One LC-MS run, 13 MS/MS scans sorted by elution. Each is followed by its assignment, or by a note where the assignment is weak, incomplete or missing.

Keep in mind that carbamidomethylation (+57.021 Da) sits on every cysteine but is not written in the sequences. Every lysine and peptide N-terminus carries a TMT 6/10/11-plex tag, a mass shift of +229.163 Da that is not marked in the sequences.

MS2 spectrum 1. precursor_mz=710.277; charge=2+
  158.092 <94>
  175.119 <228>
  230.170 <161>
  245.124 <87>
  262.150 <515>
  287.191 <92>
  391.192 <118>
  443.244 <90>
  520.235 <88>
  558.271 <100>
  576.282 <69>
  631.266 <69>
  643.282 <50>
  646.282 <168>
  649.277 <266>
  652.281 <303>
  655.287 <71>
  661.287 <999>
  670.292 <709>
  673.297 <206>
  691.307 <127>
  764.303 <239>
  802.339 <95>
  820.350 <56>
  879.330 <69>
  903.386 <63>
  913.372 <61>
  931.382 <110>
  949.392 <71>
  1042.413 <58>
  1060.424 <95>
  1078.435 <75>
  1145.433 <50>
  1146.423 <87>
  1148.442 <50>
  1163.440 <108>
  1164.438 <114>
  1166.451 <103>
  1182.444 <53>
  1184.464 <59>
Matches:
* GSS(ph)DDEEESR [fair]
* GS(ph)SDDEEESR [speculative]
Too few site-determining ions to place the modification firmly.
Protein match: ATPase family AAA domain-containing protein 5 (ATAD5, Q96QE3)
Fragment annotation, taking the likeliest candidate: 158.09 y1-NH3, 175.12 y1, 230.17 cleaved tag, 245.12 y2-NH3, 262.15 y2, 287.19 b1, 391.19 y3, 443.24 b3-H3PO4, 520.24 y4, 558.27 b4-H3PO4, 631.27 y5-H2O, 649.28 y5, 661.29 precursor-H3PO4^2, 673.30 b5-H3PO4, 764.30 y6, 802.34 b6-H3PO4, 879.33 y7, 931.38 b7-H3PO4, 1060.42 b8-H3PO4

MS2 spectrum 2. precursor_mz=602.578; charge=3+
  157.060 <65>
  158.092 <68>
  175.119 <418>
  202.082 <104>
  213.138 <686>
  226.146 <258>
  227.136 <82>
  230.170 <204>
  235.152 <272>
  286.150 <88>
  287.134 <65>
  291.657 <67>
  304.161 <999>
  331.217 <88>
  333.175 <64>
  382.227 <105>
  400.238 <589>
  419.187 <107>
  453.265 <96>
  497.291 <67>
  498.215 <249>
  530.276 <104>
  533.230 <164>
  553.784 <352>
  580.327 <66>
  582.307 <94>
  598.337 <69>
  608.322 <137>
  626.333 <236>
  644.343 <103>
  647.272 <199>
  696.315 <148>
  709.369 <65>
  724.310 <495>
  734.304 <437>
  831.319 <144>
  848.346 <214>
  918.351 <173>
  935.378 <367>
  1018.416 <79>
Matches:
* TS(ph)PEM(ox)SNSNNDER [firm]
Cleavages seen: 11 of 12; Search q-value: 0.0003; Protein match: Telomere-associated protein RIF1 (RIF1, Q5UIP0); Residues whose order the peaks leave open: P3-E4
Fragment annotation: 158.09 y1-NH3, 175.12 y1, 202.08 internal SN, 230.17 cleaved tag, 286.15 y2-H2O, 287.13 y2-NH3, 304.16 y2, 331.22 b1, 400.24 b2-H3PO4, 419.19 y3, 497.29 b3-H3PO4, 498.22 b2, 533.23 y4, 626.33 b4-H3PO4, 647.27 y5, 696.32 a4, 724.31 b4, 734.30 y6, 831.32 y7-NH3, 848.35 y7, 918.35 y8-NH3, 935.38 y8, 1018.42 y9-CH4SO

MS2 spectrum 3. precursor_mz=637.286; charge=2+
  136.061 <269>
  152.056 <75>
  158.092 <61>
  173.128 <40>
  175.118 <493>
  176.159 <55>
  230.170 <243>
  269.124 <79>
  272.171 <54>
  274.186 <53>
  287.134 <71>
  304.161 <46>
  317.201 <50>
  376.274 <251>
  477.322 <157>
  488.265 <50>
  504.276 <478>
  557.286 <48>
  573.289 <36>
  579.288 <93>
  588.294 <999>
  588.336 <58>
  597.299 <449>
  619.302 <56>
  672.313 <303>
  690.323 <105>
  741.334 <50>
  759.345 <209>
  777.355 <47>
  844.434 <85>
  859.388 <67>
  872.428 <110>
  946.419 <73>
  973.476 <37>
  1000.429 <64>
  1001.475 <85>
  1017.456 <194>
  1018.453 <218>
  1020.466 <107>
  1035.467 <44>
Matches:
* SGNS(ph)DSIER [firm]
Cleavages seen: 6 of 8; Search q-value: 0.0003; Protein match: Aprataxin (APTX, Q7Z2E3); Residues whose order the peaks leave open: G2-N3, S6-I7
Fragment annotation: 158.09 y1-NH3, 175.12 y1, 230.17 cleaved tag, 287.13 y2-NH3, 304.16 y2, 317.20 b1, 488.27 b3, 504.28 y4, 557.29 b4-H3PO4, 588.29 precursor-H3PO4^2, 619.30 y5, 672.31 b5-H3PO4, 759.35 b6-H3PO4, 859.39 y8-H3PO4, 872.43 b7-H3PO4, 1001.48 b8-H3PO4

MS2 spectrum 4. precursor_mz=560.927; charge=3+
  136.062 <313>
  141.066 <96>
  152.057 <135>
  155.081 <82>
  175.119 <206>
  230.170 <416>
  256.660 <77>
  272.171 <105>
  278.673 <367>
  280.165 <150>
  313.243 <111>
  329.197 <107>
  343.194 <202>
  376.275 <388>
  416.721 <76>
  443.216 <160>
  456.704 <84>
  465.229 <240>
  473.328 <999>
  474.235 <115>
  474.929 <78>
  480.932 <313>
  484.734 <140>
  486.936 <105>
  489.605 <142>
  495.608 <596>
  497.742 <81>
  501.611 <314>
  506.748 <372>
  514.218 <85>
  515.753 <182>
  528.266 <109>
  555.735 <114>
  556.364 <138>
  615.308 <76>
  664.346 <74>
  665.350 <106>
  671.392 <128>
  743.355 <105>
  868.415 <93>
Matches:
* RTS(ph)EEDT(ph)PK [good]
* RT(ph)SEEDT(ph)PK [speculative]
Too few site-determining ions to place the modification firmly.
Cleavages seen: 4 of 8; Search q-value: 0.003; Protein match: Inhibitor of growth protein 5 (ING5, Q8WYH8); Residues whose order the peaks leave open: R1-E5
Fragment annotation, taking the likeliest candidate: 230.17 cleaved tag, 278.67 b3-H3PO4^2, 343.19 b4-H3PO4^2, 376.28 y1, 456.70 b5^2, 465.23 b6-H3PO4^2, 473.33 y2, 514.22 b6^2, 528.27 precursor-H3PO4^3, 555.74 b7-H3PO4^2, 556.36 y3-H3PO4, 671.39 y4-H3PO4

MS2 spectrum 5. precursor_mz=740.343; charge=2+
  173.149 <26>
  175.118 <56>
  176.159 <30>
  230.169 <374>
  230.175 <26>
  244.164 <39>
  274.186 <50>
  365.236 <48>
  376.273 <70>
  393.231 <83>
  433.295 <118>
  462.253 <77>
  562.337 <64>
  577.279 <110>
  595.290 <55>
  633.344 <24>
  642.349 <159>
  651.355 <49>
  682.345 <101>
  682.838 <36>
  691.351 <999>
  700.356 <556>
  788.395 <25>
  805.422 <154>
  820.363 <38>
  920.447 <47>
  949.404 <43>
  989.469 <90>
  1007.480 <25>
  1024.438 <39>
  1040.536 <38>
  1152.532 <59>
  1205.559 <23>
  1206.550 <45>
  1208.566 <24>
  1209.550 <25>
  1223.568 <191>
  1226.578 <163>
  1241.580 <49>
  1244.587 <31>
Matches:
* YS(ph)DNEEGK [firm]
Cleavages seen: 6 of 7; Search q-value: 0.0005; Protein match: Lamina-associated polypeptide 2, isoform alpha (TMPO, P42166); Residues whose order the peaks leave open: N4-E5
Fragment annotation: 230.17 cleaved tag, 365.24 a1, 376.27 y1, 393.23 b1, 433.30 y2, 462.25 b2-H3PO4, 562.34 y3, 577.28 b3-H3PO4, 691.35 precursor-H3PO4^2, 788.40 y5-NH3, 805.42 y5, 820.36 b5-H3PO4, 920.45 y6, 949.40 b6-H3PO4, 989.47 y7-H3PO4

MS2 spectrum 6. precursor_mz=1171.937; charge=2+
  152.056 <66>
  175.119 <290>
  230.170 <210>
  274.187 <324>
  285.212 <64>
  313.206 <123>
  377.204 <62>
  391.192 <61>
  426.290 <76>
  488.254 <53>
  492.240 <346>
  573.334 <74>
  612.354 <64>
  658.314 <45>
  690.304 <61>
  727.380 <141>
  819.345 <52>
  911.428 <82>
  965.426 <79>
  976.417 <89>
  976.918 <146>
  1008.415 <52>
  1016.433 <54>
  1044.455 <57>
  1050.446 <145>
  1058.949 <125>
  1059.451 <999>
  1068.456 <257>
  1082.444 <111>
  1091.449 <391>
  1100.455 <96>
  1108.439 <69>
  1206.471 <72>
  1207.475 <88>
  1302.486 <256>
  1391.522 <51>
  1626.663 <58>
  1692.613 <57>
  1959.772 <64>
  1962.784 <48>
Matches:
* M(ox)LGEDS(ph)DEEEEM(ox)DTSER [good]
Cleavages seen: 4 of 16; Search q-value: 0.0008; Protein match: Kanadaptin (SLC4A1AP, Q9BWU0); Residues whose order the peaks leave open: L2-D13, S15-E16
Fragment annotation: 175.12 y1, 230.17 cleaved tag, 377.20 b1, 391.19 y3, 426.29 b2-CH4SO, 492.24 y4, 612.35 b4-CH4SO, 690.30 y6-CH4SO, 727.38 b5-CH4SO, 819.35 y7-CH4SO, 1206.47 y10-CH4SO, 1207.48 y10-CH4SO M+1

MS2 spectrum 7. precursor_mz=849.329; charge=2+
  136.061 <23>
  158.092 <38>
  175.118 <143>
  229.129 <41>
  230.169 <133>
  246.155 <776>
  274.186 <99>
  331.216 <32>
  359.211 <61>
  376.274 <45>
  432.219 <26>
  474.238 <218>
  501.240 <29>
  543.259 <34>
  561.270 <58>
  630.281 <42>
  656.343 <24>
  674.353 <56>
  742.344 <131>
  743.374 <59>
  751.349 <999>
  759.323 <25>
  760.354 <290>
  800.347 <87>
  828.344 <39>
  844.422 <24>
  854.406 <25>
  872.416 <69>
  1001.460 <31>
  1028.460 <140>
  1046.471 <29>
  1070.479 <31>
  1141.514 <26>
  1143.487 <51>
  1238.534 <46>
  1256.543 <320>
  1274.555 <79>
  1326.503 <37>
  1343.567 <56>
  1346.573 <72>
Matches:
* EDSLS(ph)EES(ph)ADAR [firm]
Cleavages seen: 7 of 11; Protein match: Serine/threonine-protein kinase RIO2 (RIOK2, Q9BVS4); Residues whose order the peaks leave open: S5-S8, A9-D10
Fragment annotation: 158.09 y1-NH3, 175.12 y1, 229.13 y2-NH3, 230.17 cleaved tag, 246.16 y2, 331.22 a1, 359.21 b1, 432.22 y4, 474.24 b2, 501.24 y5-H3PO4, 543.26 b3-H2O, 561.27 b3, 630.28 y6-H3PO4, 656.34 b4-H2O, 674.35 b4, 743.37 b5-H3PO4, 759.32 y7-H3PO4, 872.42 b6-H3PO4, 1001.46 b7-H3PO4

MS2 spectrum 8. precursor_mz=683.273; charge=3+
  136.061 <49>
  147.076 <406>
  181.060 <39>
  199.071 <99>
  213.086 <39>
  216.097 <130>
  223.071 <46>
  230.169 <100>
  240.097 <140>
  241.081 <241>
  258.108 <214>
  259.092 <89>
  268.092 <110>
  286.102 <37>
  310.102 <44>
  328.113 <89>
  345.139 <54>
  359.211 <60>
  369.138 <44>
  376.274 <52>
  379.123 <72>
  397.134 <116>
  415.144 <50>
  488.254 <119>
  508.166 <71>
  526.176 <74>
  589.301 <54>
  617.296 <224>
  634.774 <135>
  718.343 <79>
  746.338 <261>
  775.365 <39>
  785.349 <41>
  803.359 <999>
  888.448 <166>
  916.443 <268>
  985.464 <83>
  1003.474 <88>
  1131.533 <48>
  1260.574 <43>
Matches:
* EEEEGISQESS(ph)EEEQ [tentative]
* EEEEGISQES(ph)SEEEQ [tentative]
Too few site-determining ions to place the modification firmly.
Protein match: High mobility group protein HMG-I/HMG-Y (HMGA1, P17096)
Fragment annotation, taking the likeliest candidate: 147.08 y1, 216.10 internal SQ, 230.17 cleaved tag, 258.11 y2-H2O, 259.09 y2-NH3, 345.14 internal SQE, 359.21 b1, 488.25 b2, 589.30 a3, 617.30 b3, 718.34 a4, 746.34 b4, 775.37 a5, 785.35 b5-H2O, 803.36 b5, 888.45 a6, 916.44 b6, 985.46 b7-H2O, 1003.47 b7, 1131.53 b8, 1260.57 b9

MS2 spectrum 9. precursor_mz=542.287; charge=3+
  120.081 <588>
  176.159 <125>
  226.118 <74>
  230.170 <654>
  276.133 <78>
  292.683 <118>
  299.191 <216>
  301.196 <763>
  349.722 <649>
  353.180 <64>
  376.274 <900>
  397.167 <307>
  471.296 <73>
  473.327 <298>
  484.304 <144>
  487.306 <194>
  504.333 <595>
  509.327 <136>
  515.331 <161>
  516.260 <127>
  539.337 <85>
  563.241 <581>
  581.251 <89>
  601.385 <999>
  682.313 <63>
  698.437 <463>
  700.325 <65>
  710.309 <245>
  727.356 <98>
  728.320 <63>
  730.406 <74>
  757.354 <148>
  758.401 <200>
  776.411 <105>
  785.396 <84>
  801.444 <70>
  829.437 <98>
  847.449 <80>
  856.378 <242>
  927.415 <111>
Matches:
* S(ph)PSFQAPPQK [firm]
Cleavages seen: 8 of 9; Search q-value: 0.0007; Protein match: WAS/WASL-interacting protein family member 3 (WIPF3, A6NGB9); Residues whose order the peaks leave open: P2-S3
Fragment annotation: 120.08 F immonium, 226.12 internal PQ, 230.17 cleaved tag, 276.13 internal FQ, 292.68 y3-NH3^2, 301.20 y3^2, 349.72 y4^2, 376.27 y1, 397.17 b1, 487.31 y2-NH3, 504.33 y2, 563.24 b3-H2O, 581.25 b3, 601.39 y3, 698.44 y4, 700.33 a4, 710.31 b4-H2O, 728.32 b4, 758.40 b5-H3PO4, 829.44 b6-H3PO4, 856.38 b5, 927.42 b6

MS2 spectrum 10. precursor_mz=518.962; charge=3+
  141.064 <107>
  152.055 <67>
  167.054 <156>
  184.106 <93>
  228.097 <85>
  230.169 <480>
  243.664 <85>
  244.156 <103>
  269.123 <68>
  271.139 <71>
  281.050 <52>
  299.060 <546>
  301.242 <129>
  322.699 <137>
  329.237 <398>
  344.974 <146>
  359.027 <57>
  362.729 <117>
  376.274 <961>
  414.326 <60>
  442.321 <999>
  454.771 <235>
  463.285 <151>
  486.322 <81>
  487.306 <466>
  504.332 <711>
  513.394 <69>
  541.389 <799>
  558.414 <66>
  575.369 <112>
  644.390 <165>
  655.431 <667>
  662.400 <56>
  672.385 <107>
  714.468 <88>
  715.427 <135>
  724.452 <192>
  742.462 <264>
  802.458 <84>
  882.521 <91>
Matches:
* VLVNSAS(ph)AQK [good]
Cleavages seen: 8 of 9; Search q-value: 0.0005; Protein match: CLIP-associating protein 2 (CLASP2, O75122); Residues whose order the peaks leave open: A6-S7
Fragment annotation: 230.17 cleaved tag, 244.16 y2-NH3^2, 301.24 a1, 322.70 y4-H3PO4^2, 329.24 b1, 376.27 y1, 414.33 a2, 442.32 b2, 486.32 y2-H2O, 487.31 y2-NH3, 504.33 y2, 513.39 a3, 541.39 b3, 575.37 y3, 644.39 y4-H3PO4, 655.43 b4, 714.47 a5, 715.43 y5-H3PO4, 724.45 b5-H2O, 742.46 b5, 802.46 y6-H3PO4, 882.52 b7-H3PO4

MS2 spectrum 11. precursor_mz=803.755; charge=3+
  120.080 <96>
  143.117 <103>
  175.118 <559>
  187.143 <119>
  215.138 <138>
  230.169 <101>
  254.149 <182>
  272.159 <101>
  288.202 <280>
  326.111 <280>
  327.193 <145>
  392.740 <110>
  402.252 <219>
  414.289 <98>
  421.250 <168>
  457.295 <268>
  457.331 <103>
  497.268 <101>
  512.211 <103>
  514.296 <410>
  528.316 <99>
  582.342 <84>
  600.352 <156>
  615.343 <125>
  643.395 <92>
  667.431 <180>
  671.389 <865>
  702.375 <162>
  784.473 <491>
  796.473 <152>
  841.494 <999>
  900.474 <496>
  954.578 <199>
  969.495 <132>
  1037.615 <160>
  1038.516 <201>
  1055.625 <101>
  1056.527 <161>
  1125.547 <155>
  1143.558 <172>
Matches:
* TAPTALGITLSSS(ph)PTSTPELR [good]
Cleavages seen: 13 of 20; Protein match: Multiple PDZ domain protein (MPDZ, O75970); Residues whose order the peaks leave open: T1-A2, P3-T4, L10-S13, P14-T15, P18-E19
Fragment annotation: 175.12 y1, 187.14 internal IT-CO, 215.14 internal IT, 230.17 cleaved tag, 254.15 internal GIT-H2O, 272.16 internal GIT, 288.20 y2, 402.25 b2, 497.27 y4-NH3, 514.30 y4, 582.34 b4-H2O, 600.35 b4, 615.34 y5, 643.40 a5, 671.39 b5, 702.38 y6, 784.47 b6, 841.49 b7, 900.47 y8, 954.58 b8, 969.50 y9-H3PO4, 1037.62 b9-H2O, 1055.63 b9, 1056.53 y10-H3PO4, 1143.56 y11-H3PO4

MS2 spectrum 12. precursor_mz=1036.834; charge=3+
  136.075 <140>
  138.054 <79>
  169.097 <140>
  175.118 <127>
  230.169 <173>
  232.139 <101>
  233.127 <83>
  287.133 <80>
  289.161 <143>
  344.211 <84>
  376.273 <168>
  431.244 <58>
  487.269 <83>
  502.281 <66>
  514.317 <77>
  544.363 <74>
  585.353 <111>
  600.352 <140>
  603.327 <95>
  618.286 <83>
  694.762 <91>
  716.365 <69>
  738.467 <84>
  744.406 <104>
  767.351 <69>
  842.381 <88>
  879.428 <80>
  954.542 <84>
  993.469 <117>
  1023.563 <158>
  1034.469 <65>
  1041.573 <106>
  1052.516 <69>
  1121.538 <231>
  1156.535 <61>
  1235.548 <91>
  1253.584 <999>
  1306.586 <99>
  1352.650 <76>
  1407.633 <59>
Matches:
* TSS(ph)ISGPLSPAYTGQVPYNYNQLEGR [tentative]
* TS(ph)SISGPLSPAYTGQVPYNYNQLEGR [speculative]
* T(ph)SSISGPLSPAYTGQVPYNYNQLEGR [speculative]
Too few site-determining ions to place the modification firmly.
Protein match: Isoform 2 of Spectrin beta chain, non-erythrocytic 1 (SPTBN1, Q01082-3)
Fragment annotation, taking the likeliest candidate: 136.08 Y immonium, 169.10 internal PA, 175.12 y1, 230.17 cleaved tag, 232.14 y2, 287.13 internal TGQ, 487.27 b3-H3PO4, 600.35 b4-H3PO4, 618.29 y10-H2O^2, 716.37 y6, 744.41 b6-H3PO4, 767.35 b5-H2O, 842.38 b6, 879.43 y7, 954.54 b8-H3PO4, 993.47 y8, 1041.57 b9-H3PO4, 1052.52 b8, 1121.54 b9-H2O, 1156.54 y9, 1253.58 y10, 1352.65 y11

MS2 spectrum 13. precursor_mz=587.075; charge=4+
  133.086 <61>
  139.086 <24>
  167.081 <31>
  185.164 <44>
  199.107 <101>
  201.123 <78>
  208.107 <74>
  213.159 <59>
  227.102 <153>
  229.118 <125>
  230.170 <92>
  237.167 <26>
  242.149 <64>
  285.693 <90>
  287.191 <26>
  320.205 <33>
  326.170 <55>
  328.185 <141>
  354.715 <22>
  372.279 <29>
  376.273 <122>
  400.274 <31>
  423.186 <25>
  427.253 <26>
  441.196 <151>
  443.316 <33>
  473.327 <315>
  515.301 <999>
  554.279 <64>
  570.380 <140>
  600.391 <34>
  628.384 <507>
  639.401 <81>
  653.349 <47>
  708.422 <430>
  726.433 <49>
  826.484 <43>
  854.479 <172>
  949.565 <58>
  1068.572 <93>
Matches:
* GLDIPEVDLVIQSS(ph)PPK [firm]
Cleavages seen: 9 of 16; Protein match: Nucleolar RNA helicase 2 (DDX21, Q9NR30); Residues whose order the peaks leave open: P5-E6, V7-D8, L9-S14
Fragment annotation: 185.16 internal LV-CO, 199.11 internal PE-CO, 201.12 internal LD-CO, 213.16 internal LV, 227.10 internal PE, 229.12 internal LD, 230.17 cleaved tag, 237.17 y2^2, 242.15 internal IQ, 285.69 y3^2, 287.19 b1, 320.21 y4-H3PO4^2, 326.17 internal DIP, 328.19 internal VDL, 372.28 a2, 376.27 y1, 400.27 b2, 427.25 internal VDLV, 441.20 internal PEVD, 473.33 y2, 515.30 b3, 554.28 internal PEVDL, 570.38 y3, 600.39 a4, 628.38 b4, 639.40 y4-H3PO4, 653.35 internal PEVDLV, 726.43 y5-H3PO4, 826.48 a6, 854.48 b6, 1068.57 b8

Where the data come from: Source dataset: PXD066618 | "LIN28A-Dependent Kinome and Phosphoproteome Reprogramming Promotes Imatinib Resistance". Sample: Homo sapiens. Protease for the digest: trypsin. Instrument: Q Exactive Plus; fragmentation: HCD.